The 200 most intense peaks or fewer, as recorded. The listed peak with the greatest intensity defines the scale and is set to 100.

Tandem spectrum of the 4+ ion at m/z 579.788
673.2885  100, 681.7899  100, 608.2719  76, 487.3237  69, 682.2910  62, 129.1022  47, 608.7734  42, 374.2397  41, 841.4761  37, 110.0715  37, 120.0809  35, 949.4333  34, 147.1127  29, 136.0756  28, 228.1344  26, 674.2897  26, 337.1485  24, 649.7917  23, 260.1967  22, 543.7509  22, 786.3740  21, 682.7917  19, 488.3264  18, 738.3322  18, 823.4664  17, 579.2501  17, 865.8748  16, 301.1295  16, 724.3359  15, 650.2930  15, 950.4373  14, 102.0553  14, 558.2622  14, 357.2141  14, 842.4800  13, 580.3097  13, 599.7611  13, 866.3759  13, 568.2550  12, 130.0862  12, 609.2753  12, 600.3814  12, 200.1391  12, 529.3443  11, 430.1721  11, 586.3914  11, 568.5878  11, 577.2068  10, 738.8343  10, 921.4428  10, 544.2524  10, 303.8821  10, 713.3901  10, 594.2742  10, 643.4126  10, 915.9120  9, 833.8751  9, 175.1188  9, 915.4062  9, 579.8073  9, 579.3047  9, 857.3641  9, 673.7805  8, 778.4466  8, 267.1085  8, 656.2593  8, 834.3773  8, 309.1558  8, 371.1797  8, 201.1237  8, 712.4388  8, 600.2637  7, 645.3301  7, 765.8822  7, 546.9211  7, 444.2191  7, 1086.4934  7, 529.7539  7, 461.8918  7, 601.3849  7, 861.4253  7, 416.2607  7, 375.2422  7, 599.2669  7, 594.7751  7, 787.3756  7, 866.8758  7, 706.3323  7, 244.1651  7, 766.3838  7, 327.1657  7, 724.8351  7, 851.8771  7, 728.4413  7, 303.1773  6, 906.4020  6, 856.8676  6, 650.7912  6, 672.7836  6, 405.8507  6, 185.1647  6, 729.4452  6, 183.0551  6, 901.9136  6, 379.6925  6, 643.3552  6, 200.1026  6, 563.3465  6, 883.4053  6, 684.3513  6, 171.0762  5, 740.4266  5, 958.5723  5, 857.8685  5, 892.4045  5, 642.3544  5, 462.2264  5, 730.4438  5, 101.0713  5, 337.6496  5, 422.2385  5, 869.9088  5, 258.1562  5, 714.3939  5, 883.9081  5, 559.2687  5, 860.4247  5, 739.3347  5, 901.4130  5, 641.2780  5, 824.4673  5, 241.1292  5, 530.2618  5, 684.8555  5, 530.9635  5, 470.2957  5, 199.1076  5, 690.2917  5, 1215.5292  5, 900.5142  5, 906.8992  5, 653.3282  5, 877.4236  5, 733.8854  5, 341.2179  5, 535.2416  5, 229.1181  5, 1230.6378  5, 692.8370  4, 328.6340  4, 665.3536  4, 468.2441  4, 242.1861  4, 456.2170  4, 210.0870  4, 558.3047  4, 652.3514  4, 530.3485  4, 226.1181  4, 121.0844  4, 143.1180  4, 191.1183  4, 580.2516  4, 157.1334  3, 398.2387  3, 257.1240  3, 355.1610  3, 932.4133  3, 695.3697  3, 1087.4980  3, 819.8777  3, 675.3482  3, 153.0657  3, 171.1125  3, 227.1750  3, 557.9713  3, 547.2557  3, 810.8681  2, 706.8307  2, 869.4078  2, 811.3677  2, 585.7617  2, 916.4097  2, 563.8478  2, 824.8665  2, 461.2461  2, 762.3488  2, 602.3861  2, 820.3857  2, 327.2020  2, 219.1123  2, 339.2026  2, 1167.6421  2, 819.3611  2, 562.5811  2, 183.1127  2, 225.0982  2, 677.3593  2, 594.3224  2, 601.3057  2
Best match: TREGNDLYHEM[Oxidation]IES[Dehydrated]GVINLK
Confidence: good
Calculated mass: 2315.1216 Da
Bond coverage: 17 of 19
From protein: ATP synthase F(1) complex subunit beta, mitochondrial (ATP5F1B, P06576)
Location: 240-259
Species: Homo sapiens
Observed mass: 2315.123 Da
Order not fixed by the main ion series: T1-R2, E3-G4
Marked peaks:
mz,ion
673.2885,b6
681.7899,b11^2
608.2719,b10^2
487.3237,y4
682.2910,b11^2+i
129.1022,y1-H2O
608.7734,b10^2+i
374.2397,y3
841.4761,y8
110.0715,imm(H)
949.4333,b8
147.1127,y1
136.0756,imm(Y)
228.1344,internal IN
674.2897,b6+i
337.1485,b6^2
260.1967,y2
543.7509,b9^2
786.3740,b7
682.7917,b11^2+2i
488.3264,y4+i
738.3322,b12^2
823.4664,y8-H2O
865.8748,b15^2
301.1295,internal YH
950.4373,b8+i
102.0553,imm(E)
558.2622,b5
357.2141,y3-NH3
842.4800,y8+i
599.7611,b10-NH3^2
866.3759,b15^2+i
130.0862,y1-NH3
609.2753,b10^2+2i
200.1391,internal IN-CO
430.1721,internal YHE
586.3914,y5
577.2068,internal YHEM[Oxidation]
738.8343,b12^2+i
921.4428,a8
544.2524,b9^2+i
643.4126,y6
915.9120,b16^2+i
915.4062,b16^2
857.3641,b15-NH3^2
267.1085,internal HE
656.2593,b6-NH3
201.1237,internal DL-CO
712.4388,y7
600.2637,b10-NH3^2+i
765.8822,y13^2
444.2191,b4
1086.4934,b9
375.2422,y3+i
599.2669,b10-H2O^2
787.3756,b7+i
866.8758,b15^2+2i
244.1651,y4^2
766.3838,y13^2+i
906.4020,b16-H2O^2
856.8676,b15-H2O^2
672.7836,b11-H2O^2
405.8507,b10^3
684.3513,y12^2
857.8685,b15-NH3^2+i
337.6496,b6^2+i
258.1562,b2
559.2687,b5+i
739.3347,b12^2+2i
824.4673,y8-H2O+i
241.1292,b2-NH3
684.8555,y12^2+i
470.2957,y4-NH3
1215.5292,b10
906.8992,b16-H2O^2+i
733.8854,y13-CH4SO^2
341.2179,internal INL
535.2416,b9-NH3^2
229.1181,internal DL
1230.6378,y11
328.6340,b6-NH3^2
242.1861,y2-H2O
652.3514,y12-CH4SO^2
226.1181,internal S[Dehydrated]GV
355.1610,internal ES[Dehydrated]GV
932.4133,b8-NH3
1087.4980,b9+i
675.3482,y12-H2O^2
916.4097,b16^2+2i
327.2020,internal VIN
339.2026,internal S[Dehydrated]GVI

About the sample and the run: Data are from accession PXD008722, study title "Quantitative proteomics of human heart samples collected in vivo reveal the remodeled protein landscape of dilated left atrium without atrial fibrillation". Sample from Homo sapiens. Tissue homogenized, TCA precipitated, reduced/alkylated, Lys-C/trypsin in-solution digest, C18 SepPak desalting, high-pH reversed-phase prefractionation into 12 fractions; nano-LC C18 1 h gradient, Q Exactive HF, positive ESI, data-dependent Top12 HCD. Conditions of this sample: material: right atrium biopsy; clinical group: mitral valve regurgitation; fraction: 7. Enzymatic digestion was performed using trypsin. Frag. method: HCD.